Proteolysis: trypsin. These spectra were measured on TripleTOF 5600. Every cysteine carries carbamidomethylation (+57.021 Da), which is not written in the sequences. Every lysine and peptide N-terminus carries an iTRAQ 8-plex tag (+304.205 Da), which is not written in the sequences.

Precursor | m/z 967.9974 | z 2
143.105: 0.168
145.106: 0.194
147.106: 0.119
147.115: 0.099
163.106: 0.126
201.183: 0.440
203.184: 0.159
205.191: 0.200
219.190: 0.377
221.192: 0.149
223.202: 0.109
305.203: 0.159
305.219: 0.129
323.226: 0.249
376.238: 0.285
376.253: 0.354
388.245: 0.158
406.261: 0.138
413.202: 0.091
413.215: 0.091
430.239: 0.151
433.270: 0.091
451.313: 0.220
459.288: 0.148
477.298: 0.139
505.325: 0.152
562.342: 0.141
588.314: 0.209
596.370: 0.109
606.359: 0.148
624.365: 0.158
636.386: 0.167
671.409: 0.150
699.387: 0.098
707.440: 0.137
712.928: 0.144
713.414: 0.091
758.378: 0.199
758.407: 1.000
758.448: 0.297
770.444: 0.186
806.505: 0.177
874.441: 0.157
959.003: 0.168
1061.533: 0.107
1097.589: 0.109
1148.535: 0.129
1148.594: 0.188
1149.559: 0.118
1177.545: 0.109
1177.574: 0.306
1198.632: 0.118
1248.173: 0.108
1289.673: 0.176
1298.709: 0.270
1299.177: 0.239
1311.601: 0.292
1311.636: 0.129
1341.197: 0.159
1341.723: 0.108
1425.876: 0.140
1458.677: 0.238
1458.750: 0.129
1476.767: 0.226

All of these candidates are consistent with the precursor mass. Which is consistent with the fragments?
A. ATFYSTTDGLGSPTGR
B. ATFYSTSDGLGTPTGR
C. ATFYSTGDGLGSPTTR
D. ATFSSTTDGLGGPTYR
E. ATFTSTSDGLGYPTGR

Best fit: B
Looking at matched b and y ions, we get 8 for A, 11 for B, 7 for C, 5 for D and 6 for E.

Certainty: confident
Peak identities: 758.407 (y(8)), 376.253 (b(1)), 1177.574 (b(8)), 1311.601 (y(13)), 1458.677 (y(14)), 588.314 (y(6)), 959.003 (parent-H2O²⁺), 624.365 (b(3)), 430.239 (y(4)), 459.288 (b(2)-H2O), 606.359 (b(3)-H2O), 477.298 (b(2)), 1148.535 (y(12)), 596.370 (a(3)), 1061.533 (y(11)), 413.215 (y(4)-NH3)